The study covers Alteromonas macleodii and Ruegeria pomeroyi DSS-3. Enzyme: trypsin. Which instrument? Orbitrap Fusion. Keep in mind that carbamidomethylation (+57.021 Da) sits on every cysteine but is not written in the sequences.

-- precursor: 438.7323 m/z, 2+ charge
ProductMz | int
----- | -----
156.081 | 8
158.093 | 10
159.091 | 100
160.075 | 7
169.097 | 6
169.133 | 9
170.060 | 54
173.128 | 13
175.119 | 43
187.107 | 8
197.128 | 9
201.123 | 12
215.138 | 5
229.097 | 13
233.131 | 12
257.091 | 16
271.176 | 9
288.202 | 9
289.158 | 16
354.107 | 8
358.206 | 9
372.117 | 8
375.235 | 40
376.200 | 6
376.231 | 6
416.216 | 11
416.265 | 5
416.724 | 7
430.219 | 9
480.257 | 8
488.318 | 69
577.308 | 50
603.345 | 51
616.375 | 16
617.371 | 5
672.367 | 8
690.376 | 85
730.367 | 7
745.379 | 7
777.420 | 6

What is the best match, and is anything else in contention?
WSDISLR
Confidence: very strong

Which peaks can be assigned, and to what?
158.09  y1-NH3
159.09  immonium W
173.13  int(IS-CO)
175.12  y1
201.12  int(IS)
271.18  y2-NH3
288.20  y2
358.21  y3-NH3
375.24  y3
430.22  parent-NH3(2+)
488.32  y4
603.35  y5
672.37  y6-H2O
690.38  y6